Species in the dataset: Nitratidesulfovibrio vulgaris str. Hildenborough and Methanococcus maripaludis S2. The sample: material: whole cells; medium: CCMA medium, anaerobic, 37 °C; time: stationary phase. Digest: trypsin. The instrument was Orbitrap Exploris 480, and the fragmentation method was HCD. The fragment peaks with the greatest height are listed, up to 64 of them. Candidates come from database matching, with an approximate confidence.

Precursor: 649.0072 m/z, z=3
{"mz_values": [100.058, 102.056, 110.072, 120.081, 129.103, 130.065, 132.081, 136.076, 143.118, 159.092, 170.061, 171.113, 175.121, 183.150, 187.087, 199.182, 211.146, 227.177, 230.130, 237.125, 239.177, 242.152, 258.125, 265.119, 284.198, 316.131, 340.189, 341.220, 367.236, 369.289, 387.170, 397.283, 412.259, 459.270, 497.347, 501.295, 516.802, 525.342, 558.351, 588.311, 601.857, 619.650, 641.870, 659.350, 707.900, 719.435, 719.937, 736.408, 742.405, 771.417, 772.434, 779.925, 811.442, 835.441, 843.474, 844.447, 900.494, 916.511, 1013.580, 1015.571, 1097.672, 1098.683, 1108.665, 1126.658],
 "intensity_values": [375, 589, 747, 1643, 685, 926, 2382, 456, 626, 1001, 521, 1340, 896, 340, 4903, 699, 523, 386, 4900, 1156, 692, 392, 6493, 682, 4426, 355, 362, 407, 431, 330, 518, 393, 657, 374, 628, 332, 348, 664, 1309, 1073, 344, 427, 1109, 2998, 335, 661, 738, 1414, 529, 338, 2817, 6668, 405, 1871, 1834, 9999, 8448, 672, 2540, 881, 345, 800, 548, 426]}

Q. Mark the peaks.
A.
175.121	y1 +R
558.351	y4 +RIN
516.802	y8^2
601.857	y10^2 +GI
707.900	y12^2 +DP
736.408	y13^2 +G
779.925	y14^2 +S
844.447	y15^2 +E
258.125	b2 +AW
387.170	b3 +E
916.511	y7-17
1015.571	y8-17
641.870	y11-17^2
771.417	y14-17^2
835.441	y15-18^2
230.130	a2
143.118	int(GI-28)
171.113	int(GI)
316.131	int(WE)
367.236	int(PGIV)
102.056	imm E
120.081	imm F
159.092	imm W

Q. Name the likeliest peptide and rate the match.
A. AWESGDPGIVFIDRINR (99%)

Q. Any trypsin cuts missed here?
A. 1 skipped, after R14.

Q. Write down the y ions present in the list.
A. y1, y4, y8, y10, y12, y13, y14 and y15.

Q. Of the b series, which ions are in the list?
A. b2 and b3.

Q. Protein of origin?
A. Vitamin B12-dependent ribonucleotide reductase (DVU_3379, Q725P5, Nitratidesulfovibrio vulgaris), residues 277 to 293.